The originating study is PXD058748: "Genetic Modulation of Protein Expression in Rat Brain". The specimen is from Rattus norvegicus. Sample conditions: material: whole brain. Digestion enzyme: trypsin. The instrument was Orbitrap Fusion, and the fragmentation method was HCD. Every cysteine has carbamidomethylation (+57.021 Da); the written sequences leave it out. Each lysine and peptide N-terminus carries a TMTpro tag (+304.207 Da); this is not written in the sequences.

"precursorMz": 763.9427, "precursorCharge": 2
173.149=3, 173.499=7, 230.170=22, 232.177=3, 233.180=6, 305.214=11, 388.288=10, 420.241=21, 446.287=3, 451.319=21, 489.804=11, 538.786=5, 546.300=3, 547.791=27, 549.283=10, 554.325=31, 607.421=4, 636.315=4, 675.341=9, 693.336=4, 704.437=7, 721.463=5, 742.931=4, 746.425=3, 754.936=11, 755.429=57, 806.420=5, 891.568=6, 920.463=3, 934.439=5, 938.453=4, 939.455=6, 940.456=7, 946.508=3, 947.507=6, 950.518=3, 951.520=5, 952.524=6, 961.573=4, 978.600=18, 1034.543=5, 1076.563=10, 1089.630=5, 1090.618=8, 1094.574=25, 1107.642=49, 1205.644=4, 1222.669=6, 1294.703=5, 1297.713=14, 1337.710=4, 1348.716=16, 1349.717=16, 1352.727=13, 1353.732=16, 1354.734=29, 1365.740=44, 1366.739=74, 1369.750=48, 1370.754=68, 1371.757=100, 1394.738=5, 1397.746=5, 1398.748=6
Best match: DESGLNRK
How sure: 99%
Mods: only the fixed ones
Calculated monoisotopic mass: 1525.8710 Da
Mass error: -0.1 ppm
Backbone bonds with an ion: 7 of 7
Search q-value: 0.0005
Order taken from the database: none
Fragment annotation: intact tag 305.214, b1 420.241, y5^2 446.287, y1 451.319, y6^2 489.804, b7^2 538.786, b2 549.283, y7^2 554.325, y2 607.421, b3 636.315, b4 693.336, y3-17 704.437, y3 721.463, precursor-18^2 754.936, precursor-17^2 755.429, b5 806.420, y5 891.568, b6 920.463, y6-17 961.573, y6 978.600, b7 1076.563, y7-18 1089.630, y7-17 1090.618, y7 1107.642